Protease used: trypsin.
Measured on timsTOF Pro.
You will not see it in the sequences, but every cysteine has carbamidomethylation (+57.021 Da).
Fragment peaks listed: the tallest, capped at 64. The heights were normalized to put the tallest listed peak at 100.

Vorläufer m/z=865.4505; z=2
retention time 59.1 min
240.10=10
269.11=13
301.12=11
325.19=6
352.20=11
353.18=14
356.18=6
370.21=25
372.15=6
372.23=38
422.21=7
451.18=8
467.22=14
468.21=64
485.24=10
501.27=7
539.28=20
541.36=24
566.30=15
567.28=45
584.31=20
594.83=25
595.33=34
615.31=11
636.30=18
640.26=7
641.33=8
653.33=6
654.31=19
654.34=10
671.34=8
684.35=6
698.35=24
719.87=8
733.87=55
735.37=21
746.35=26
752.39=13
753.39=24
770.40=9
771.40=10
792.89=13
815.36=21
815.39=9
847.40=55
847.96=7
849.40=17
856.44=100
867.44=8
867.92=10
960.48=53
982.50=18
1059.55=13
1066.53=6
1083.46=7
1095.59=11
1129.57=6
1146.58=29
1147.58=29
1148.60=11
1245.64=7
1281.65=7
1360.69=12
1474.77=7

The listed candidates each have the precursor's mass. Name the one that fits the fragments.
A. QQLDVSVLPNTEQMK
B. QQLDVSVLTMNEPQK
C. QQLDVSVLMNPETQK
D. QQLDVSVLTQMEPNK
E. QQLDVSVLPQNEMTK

Answer: B

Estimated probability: 99%
What each peak is: prec-H2O^2 856.44, b4-NH3 468.21, y7 847.40, y8 960.48, b5-NH3 567.28, y3 372.23, y10+i 1147.58, y10 1146.58, y6 746.35, b3 370.21, b7-NH3 753.39, b5 584.31, b6-NH3 654.31, b5-H2O 566.30, b3-NH3 353.18, b4-H2O 467.22, y14-NH3^2 792.89, b7-H2O 752.39, y9 1059.55, y12 1360.69, y5 615.31, b3-H2O 352.20, b2-NH3 240.10, b4 485.24, b7 770.40, b6 671.34, y4 501.27, y11 1245.64, b6-H2O 653.33, y10-NH3 1129.57